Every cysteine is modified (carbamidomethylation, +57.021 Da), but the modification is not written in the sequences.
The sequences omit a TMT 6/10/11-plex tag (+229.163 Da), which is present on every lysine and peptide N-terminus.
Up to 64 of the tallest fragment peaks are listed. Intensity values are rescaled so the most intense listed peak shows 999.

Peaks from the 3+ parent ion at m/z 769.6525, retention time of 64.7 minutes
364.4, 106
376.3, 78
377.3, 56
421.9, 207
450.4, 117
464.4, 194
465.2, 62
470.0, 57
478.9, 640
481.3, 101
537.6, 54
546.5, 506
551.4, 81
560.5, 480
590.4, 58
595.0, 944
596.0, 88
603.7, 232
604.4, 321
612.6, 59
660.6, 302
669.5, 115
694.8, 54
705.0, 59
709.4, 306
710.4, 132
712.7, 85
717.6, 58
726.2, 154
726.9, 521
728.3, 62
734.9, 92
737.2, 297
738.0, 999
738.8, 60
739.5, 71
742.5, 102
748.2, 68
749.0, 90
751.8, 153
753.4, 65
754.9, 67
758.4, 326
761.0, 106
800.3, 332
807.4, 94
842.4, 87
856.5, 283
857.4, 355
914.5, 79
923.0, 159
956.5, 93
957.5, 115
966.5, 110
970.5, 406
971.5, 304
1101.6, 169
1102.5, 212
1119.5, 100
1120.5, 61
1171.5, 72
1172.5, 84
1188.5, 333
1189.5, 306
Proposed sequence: GGHMDDGGYSMNFNMSS[Formyl]SR
ID confidence: long shot
Could also be: GGHMDDGGYSMNFNMSSS[Formyl]R - long shot; GGHMDDGGYSMNFNMS[Formyl]SSR - long shot
These differ only in where the modification sits.
Fragment ions (top candidate):
364.4, 106 (b5(2+))
376.3, 78 (?)
377.3, 56 (?)
421.9, 207 (b6(2+))
450.4, 117 (b7(2+))
464.4, 194 (y4)
465.2, 62 (y4 13C)
470.0, 57 (?)
478.9, 640 (b8(2+))
481.3, 101 (b3)
537.6, 54 (?)
546.5, 506 (?)
551.4, 81 (y9(2+) or b9-18(2+))
560.5, 480 (b9(2+))
590.4, 58 (?)
595.0, 944 (?)
596.0, 88 (?)
603.7, 232 (b10(2+))
604.4, 321 (?)
612.6, 59 (?)
660.6, 302 (?)
669.5, 115 (b11(2+))
694.8, 54 (?)
705.0, 59 (y12(2+))
709.4, 306 (y6)
710.4, 132 (y6 13C)
712.7, 85 (?)
717.6, 58 (b12-18(2+))
726.2, 154 (b12(2+))
726.9, 521 (?)
728.3, 62 (?)
734.9, 92 (?)
737.2, 297 (?)
738.0, 999 (?)
738.8, 60 (?)
739.5, 71 (?)
742.5, 102 (?)
748.2, 68 (?)
749.0, 90 (?)
751.8, 153 (?)
753.4, 65 (?)
754.9, 67 (?)
758.4, 326 (?)
761.0, 106 (?)
800.3, 332 (b13(2+))
807.4, 94 (?)
842.4, 87 (b6)
856.5, 283 (y7)
857.4, 355 (?)
914.5, 79 (?)
923.0, 159 (?)
956.5, 93 (b8)
957.5, 115 (?)
966.5, 110 (?)
970.5, 406 (y8)
971.5, 304 (y8 13C)
1101.6, 169 (y9 or b9-18)
1102.5, 212 (?)
1119.5, 100 (b9)
1120.5, 61 (b9 13C)
1171.5, 72 (y10-17)
1172.5, 84 (?)
1188.5, 333 (y10)
1189.5, 306 (y10 13C)

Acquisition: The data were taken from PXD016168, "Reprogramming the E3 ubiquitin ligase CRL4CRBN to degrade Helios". In terms of species, the sample is from Homo sapiens. For digestion, trypsin was used. Acquisition: CID on Orbitrap Fusion Lumos. Low-resolution MS/MS; allow 0.5 m/z on fragment masses.